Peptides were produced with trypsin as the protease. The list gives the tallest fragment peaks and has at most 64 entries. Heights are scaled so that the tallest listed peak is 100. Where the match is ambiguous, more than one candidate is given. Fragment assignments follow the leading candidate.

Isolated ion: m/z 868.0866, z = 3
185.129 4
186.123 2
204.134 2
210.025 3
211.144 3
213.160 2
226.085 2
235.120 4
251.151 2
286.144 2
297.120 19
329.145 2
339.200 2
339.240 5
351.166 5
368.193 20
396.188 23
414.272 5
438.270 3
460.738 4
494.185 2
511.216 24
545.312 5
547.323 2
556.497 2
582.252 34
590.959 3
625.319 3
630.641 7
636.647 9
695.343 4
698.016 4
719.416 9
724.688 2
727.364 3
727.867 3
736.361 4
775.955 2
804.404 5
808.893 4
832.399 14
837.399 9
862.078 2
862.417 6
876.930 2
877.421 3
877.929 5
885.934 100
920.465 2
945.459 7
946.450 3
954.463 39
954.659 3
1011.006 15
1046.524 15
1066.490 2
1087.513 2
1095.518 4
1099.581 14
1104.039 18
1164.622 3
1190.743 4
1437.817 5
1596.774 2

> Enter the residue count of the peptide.
It has 23 residues.

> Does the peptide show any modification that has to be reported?
Yes. Modification list: cyclisation to pyroglutamate on the N-terminus.

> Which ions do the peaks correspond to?
- y5++, 339.200
- y7+ +NE, 920.465
- y7++, 460.738
- y10++ +LSE, 625.319
- y12++ +GF, 727.364
- y13++ +Y, 808.893
- y15++ +PG, 885.934
- y16++ +H, 954.463
- y17++ +I, 1011.006
- y18++ +A, 1046.524
- y19++ +D, 1104.039
- b3+ +(pyro)-QAN, 297.120
- b4+ +V, 396.188
- b5+ +D, 511.216
- b6+ +A, 582.252
- b7+ +I, 695.343
- b8+ +H, 832.399
- y15-H2O++, 876.930
- y15-NH3++, 877.421
- y16-H2O++, 945.459
- y19-NH3++, 1095.518
- b5-NH3+, 494.185
- a4+, 368.193
- a8+, 804.404
- parent-H2O+++, 862.078
- parent-NH3+++, 862.417
- internal AI, 185.129
- internal HP, 235.120
- internal IH, 251.151
- internal NVD, 329.145
- y12++ isotope, 727.867
- y15-NH3++ isotope, 877.929

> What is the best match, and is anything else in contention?
(pyro)-QANVDAIHPGYGFLSENEQFARR (99%)

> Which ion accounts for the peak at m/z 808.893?
m/z 808.893 = y13++; the last 13 residues (YGFLSENEQFARR), charge 2+.

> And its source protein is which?
Pyruvate carboxylase (pycA, A0A0H3JRU9), residues 75 to 97.

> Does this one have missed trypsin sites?
After R22; 1 in total.

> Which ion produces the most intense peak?
Peak at m/z 885.934, assigned y15++: the last 15 residues (PGYGFLSENEQFARR), charge 2+.